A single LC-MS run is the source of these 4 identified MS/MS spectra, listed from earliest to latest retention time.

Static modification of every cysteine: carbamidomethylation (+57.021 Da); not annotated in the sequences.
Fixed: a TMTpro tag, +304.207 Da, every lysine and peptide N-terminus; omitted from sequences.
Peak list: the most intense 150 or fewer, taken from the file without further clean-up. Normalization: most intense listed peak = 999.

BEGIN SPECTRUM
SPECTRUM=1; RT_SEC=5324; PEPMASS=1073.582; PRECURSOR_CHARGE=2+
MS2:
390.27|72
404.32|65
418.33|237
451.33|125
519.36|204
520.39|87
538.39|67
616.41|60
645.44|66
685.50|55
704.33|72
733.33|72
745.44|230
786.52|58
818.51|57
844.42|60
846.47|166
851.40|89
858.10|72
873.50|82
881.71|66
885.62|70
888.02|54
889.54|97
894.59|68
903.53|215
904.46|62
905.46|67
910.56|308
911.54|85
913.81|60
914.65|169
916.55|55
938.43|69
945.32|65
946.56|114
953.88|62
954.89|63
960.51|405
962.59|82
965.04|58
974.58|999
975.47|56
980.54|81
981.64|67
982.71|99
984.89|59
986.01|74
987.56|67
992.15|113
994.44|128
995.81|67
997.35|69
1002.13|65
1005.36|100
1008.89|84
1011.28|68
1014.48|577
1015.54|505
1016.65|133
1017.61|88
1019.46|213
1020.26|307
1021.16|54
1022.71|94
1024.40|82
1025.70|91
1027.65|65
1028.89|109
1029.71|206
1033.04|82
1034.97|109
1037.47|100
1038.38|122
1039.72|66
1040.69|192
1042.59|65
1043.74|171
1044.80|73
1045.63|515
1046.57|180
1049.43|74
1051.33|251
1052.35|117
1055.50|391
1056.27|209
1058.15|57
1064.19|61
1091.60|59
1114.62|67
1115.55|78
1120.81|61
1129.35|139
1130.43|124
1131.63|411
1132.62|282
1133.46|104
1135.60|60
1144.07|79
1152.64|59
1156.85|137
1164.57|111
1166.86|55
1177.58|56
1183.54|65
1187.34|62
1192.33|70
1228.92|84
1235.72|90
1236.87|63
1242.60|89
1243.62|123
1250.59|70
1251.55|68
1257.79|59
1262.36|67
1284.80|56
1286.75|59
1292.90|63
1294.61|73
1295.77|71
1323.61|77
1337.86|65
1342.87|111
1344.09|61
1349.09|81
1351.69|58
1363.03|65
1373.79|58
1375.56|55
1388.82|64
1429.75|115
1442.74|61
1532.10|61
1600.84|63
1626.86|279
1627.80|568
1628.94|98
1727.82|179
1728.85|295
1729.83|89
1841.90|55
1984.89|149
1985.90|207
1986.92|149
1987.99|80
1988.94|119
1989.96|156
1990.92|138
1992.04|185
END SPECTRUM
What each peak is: y7 (704.33) | y8 +F (851.40) | y9 +Y (1014.48) | y11 +LD (1242.60) | y15 (1626.86) | y16 +T (1727.82) | b1 +L (418.33) | b2 +T (519.36) | b3 +P (616.41) | b6 +TSV (903.53) | b7 +L (1016.65) | b8 +D (1131.63) | b9 +Y (1294.61) | y12-H2O (1323.61) | b5-H2O (786.52) | b6-H2O (885.62) | a1 (390.27) | precursor-H2O++ (1064.19) | b2 M+1 (520.39) | b6 M+1 (904.46) | b7 M+1 (1017.61) | b8 M+1 (1132.62) | b9 M+1 (1295.77)
Proposed peptide: LTPTSVLDYFGTGSVQR with an M+1 precursor - 90%

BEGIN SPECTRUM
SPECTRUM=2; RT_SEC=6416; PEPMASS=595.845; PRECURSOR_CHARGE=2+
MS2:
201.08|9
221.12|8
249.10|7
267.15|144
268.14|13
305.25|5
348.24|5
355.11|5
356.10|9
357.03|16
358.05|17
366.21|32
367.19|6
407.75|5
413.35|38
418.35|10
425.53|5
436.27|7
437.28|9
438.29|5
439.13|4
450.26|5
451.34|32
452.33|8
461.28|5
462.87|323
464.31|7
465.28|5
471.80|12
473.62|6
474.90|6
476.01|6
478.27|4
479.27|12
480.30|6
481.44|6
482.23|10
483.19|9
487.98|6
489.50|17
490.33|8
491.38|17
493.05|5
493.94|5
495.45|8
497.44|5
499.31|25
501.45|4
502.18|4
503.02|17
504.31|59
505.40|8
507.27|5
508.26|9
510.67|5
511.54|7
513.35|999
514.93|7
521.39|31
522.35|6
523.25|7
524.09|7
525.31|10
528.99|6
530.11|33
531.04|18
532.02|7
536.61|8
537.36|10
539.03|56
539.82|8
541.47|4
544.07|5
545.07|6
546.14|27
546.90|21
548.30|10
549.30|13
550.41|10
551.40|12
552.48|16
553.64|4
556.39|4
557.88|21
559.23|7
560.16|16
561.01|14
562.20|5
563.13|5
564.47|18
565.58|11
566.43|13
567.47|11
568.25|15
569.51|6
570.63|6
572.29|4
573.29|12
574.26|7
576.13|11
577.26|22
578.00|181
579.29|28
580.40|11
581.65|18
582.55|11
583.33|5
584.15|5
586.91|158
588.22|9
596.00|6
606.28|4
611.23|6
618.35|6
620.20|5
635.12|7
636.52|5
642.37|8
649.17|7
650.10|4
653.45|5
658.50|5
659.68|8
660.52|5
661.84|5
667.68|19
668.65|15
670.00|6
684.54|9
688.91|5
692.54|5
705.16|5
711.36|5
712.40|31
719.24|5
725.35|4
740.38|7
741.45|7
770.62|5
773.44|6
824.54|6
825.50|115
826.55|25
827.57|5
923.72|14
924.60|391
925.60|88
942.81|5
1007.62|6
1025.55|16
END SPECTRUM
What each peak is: y2 +TF (267.15) | y3 +V (366.21) | b3 +LMY (712.40) | b4 +I (825.50) | b5 +V (924.60) | a2 (521.39) | precursor-H2O++ (586.91) | y3 M+1 (367.19) | b4 M+1 (826.55) | b5 M+1 (925.60)
Proposed peptide: LMYIVTF - 98%

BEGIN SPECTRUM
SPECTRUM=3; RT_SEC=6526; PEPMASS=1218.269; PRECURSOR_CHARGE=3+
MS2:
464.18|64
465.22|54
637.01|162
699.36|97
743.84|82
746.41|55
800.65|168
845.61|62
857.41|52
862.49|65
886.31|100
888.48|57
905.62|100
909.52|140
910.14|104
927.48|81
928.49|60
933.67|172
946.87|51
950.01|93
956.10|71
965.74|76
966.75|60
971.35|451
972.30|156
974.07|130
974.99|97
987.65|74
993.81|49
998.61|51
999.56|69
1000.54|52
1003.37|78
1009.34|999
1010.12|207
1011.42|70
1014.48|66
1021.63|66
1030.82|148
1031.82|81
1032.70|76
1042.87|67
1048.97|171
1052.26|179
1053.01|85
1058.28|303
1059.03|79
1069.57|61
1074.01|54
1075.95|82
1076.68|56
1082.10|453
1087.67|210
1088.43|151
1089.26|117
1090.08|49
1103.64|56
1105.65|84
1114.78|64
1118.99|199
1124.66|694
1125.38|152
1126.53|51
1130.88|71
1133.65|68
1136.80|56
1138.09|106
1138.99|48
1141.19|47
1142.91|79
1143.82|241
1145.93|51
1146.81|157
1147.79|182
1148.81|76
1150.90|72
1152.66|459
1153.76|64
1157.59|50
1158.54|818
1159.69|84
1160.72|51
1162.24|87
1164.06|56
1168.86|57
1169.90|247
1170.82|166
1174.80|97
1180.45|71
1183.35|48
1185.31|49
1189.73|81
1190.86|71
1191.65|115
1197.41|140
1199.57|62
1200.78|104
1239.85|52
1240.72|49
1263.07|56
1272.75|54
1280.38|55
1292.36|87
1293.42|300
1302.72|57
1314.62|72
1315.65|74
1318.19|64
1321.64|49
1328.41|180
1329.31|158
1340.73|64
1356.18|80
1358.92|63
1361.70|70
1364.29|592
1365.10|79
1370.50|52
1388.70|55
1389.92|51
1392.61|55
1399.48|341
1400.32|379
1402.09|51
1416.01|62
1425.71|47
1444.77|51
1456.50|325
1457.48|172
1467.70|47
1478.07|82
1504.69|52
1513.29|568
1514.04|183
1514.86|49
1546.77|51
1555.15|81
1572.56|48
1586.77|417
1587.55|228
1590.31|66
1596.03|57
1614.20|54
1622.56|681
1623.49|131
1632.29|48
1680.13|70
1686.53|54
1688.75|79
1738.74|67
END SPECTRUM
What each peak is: y8 (927.48) | y9 +A (998.61) | y10 +A (1069.57) | y12 +VM(ox) (1315.65) | y26++ (1478.07) | b3 +CPH (699.36) | b5 +PL (909.52) | b7 +TF (1157.59) | b8 +D (1272.75) | b8++ (637.01) | b11++ +VNN (800.65) | b13++ +PL (905.62) | b14++ +H (974.07) | b15++ +L (1030.82) | b17++ +DY (1169.90) | b20++ +VM(ox)A (1328.41) | b22++ +AA (1399.48) | b23++ +N (1456.50) | b23+++ (971.35) | b24+++ +L (1009.34) | b25++ +F (1586.77) | b25+++ (1058.28) | b27+++ +AQ (1124.66) | y4-H2O (464.18) | b10-H2O (1467.70) | y8 M+1 (928.49)
Proposed peptide: CPHPLTFDVNNPLHLDYVM(ox)AAANLFAQTY - 99%

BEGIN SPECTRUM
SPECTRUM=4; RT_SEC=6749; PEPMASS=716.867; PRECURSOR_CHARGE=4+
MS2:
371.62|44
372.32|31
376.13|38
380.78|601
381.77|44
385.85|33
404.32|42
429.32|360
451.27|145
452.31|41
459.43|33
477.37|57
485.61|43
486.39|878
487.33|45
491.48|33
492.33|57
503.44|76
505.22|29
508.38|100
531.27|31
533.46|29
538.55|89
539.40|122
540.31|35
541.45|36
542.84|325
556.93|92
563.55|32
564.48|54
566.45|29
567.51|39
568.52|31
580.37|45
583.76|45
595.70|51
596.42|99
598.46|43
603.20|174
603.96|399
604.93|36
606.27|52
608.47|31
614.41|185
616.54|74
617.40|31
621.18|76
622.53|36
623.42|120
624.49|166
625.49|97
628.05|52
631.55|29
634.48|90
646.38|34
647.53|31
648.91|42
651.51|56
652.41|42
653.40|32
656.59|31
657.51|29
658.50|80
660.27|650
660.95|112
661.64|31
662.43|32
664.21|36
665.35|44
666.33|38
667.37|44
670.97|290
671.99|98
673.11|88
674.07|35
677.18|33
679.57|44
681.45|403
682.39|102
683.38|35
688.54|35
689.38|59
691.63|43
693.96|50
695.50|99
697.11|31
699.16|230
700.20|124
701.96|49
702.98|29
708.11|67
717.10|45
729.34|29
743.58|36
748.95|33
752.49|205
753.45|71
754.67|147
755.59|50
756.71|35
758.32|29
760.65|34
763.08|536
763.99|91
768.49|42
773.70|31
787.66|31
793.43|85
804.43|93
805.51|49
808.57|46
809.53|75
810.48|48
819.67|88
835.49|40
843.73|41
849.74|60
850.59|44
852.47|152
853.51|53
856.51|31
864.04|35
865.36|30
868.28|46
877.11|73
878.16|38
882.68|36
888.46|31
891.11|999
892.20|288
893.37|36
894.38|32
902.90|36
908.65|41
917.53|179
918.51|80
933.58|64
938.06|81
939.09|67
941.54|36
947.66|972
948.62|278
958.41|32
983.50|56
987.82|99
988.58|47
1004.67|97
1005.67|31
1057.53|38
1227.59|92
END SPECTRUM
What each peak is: y1 +K (451.27) | y2 +G (508.38) | y3 +N(deam) (623.42) | y4++ +H (380.78) | y5++ +P (429.32) | y6++ +N (486.39) | y7++ +I (542.84) | y8++ +Y (624.49) | y9++ +N (681.45) | y10++ +Y (763.08) | y11++ +L (819.67) | b1 +V (404.32) | b5 (852.47) | b6 +M (983.50) | b8 +ED (1227.59) | b9++ +L (670.97) | b10++ +Y (752.49) | b12++ +NY (891.11) | b13++ +I (947.66) | b14++ +N (1004.67) | y1 M+1 (452.31) | b5 M+1 (853.51)
Proposed peptide: VFSDVMEDLYNYINPHN(deam)GK - 98%

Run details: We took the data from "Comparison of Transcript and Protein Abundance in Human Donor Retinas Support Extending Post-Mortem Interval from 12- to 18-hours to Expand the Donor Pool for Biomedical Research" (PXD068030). In terms of species, the sample is from Homo sapiens. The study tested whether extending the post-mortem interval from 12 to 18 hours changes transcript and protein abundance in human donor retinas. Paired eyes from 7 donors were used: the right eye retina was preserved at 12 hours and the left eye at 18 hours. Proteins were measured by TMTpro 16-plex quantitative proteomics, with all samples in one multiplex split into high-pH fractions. The sample: material: retina (macular punch inferior to fovea); mixed in multiplex: post-mortem interval 12 h and 18 h, 7 donors; fraction: high pH fraction 33% acetonitrile. The peptides come from proteins digested with trypsin. MS/MS on Orbitrap Eclipse, fragmentation by CID. MS2 resolution: low (0.5 m/z tolerance).